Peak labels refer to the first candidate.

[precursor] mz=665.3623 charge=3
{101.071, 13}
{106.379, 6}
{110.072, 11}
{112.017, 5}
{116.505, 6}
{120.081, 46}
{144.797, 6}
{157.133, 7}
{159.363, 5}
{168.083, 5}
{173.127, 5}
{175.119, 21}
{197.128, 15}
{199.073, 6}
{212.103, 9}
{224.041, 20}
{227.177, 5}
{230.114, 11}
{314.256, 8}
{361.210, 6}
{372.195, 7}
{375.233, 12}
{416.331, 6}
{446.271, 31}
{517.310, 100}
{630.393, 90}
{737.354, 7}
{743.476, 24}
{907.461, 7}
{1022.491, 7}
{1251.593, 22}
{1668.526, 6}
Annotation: 175.119 (y1+); 375.233 (y3+); 446.271 (y4+); 517.310 (y5+); 630.393 (y6+); 743.476 (y7+); 372.195 (b3+); 737.354 (b6+); 907.461 (b8+); 1022.491 (b9+); 1251.593 (b11+); 197.128 (a2+); 212.103 (internal TQ-H2O); 227.177 (internal II); 230.114 (internal TQ); 101.071 (imm. Q); 110.072 (imm. H); 120.081 (imm. F)
Possible peptides:
1. (-17.03)-QIFDIHGLDTQIIAASIR	firm, 99%
Chemical formula: C90H144N24O27
Intensity explained: 82%
Cleavages seen: 10 of 17
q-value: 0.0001
Source protein: Transaldolase (tal, P19669)
Protein positions: 150-167
Measured neutral mass: 1993.065 Da
Order not fixed by the main ion series: Q1-F3, D4-H6, G7-L8, T10-Q11, S16-I17

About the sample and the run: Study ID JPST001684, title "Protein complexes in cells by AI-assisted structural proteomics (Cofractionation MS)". Sample organism: Bacillus subtilis subsp. subtilis str. 168. Experimental condition: strain: 168. The sample was digested using trypsin. These spectra were measured on Q Exactive.